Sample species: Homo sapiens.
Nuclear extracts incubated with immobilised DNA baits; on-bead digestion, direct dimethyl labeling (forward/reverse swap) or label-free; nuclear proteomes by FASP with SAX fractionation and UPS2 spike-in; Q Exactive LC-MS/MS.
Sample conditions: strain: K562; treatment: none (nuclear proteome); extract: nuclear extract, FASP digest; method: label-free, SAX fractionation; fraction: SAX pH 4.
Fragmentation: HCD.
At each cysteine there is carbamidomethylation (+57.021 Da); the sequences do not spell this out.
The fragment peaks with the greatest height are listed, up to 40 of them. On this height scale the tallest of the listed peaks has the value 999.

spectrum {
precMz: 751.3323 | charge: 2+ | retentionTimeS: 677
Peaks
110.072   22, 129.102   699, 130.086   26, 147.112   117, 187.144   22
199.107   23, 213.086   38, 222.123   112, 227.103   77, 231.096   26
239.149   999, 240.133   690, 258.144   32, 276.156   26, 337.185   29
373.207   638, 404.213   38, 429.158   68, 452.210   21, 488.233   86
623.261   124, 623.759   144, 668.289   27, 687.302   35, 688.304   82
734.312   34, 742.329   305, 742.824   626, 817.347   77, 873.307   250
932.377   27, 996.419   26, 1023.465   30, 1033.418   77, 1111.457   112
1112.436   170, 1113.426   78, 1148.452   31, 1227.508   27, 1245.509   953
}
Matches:
* QKPDTDEAEDPEK	99%
Molecular formula: C61H96N16O28 | Calculated mass: 1500.6580 Da | Bonds covered: 11 of 12 | From protein: Probable ATP-dependent RNA helicase DDX23 (DDX23, Q9BUQ8) | Residues: 575-587 | Precursor neutral mass: 1500.650 Da
Interpreted peaks: y(1)-H2O at 129.10, y(1)-NH3 at 130.09, y(1) at 147.11, int. PE-CO at 199.11, int. PD at 213.09, int. PE at 227.10, b(2)-H2O at 239.15, b(2)-NH3 at 240.13, y(2)-H2O at 258.14, y(2) at 276.16, b(3)-NH3 at 337.19, y(3) at 373.21, int. PDTD at 429.16, b(4)-NH3 at 452.21, y(4) at 488.23, y(11)^2 at 623.26, y(11)^2 iso1 at 623.76, b(6)-NH3 at 668.29, y(12)^2 at 687.30, y(6) at 688.30, p-H2O^2 at 742.33, p-NH3^2 at 742.82, y(7) at 817.35, y(8) at 932.38, b(9)-H2O at 996.42, y(9) at 1033.42, b(10)-H2O at 1111.46, b(10)-NH3 at 1112.44, y(10) at 1148.45, y(11)-H2O at 1227.51, y(11) at 1245.51